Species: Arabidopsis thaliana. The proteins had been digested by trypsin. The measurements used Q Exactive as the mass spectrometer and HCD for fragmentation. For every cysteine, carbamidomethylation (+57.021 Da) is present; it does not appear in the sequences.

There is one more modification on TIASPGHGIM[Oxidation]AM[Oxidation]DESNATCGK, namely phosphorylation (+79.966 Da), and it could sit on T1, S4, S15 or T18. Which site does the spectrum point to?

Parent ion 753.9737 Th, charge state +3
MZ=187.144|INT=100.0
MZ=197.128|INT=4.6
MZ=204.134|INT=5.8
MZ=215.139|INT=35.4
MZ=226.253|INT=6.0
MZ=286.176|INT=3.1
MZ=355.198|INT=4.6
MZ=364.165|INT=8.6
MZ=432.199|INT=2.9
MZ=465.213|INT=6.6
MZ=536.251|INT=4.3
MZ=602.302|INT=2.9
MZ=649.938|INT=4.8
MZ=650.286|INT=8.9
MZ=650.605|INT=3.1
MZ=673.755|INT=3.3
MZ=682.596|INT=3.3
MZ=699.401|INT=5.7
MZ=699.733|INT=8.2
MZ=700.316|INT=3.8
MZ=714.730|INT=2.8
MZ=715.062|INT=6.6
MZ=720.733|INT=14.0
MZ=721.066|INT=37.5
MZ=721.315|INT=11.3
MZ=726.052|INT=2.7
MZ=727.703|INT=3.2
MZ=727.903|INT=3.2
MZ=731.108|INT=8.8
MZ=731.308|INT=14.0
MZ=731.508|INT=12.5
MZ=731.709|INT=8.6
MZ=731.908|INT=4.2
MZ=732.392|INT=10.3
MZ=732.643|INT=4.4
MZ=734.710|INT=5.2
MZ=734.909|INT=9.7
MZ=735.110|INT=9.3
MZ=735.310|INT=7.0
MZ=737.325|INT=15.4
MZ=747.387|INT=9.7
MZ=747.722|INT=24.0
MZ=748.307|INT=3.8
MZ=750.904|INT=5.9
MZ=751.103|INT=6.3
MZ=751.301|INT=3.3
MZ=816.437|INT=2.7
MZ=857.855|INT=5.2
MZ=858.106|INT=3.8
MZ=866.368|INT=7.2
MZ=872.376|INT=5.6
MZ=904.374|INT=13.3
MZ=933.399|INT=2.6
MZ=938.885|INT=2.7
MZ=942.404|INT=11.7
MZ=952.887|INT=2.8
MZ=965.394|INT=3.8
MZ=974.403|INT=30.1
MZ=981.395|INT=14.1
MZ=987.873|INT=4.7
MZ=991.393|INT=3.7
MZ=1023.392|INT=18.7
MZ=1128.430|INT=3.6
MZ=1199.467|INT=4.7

The residue carrying it is S4: TIAS[Phospho]PGHGIM[Oxidation]AM[Oxidation]DESNATCGK. Ion(s) b2 at 215.139, y18^2 at 987.873 and y19^2 at 1023.392: match for S4, no match for T1. The evidence from y7 at 737.325, y17^2 at 904.374 and y9 at 981.395 fits S4 and not S15. y7 at 737.325, y17^2 at 904.374 and y9 at 981.395 can be explained by S4 but not by T18.

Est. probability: 99%
Peak labels:
a2 187.144
b2-H2O 197.128
y2 204.134
b2 215.139
b3 286.176
b4-H3PO4 355.198
y3 364.165
y4 465.213
y5 536.251
y12^2 673.755
y19^3 682.596
precursor-H3PO4^3 721.315
precursor-CH4SO^3 732.643
y7 737.325
b9-H3PO4 816.437
y8 866.368
y17-CH4SO^2 872.376
y17^2 904.374
y18-H3PO4^2 938.885
y19-H3PO4^2 974.403
y9 981.395
y18^2 987.873
y19-CH4SO^2 991.393
y19^2 1023.392
y10 1128.430
y11 1199.467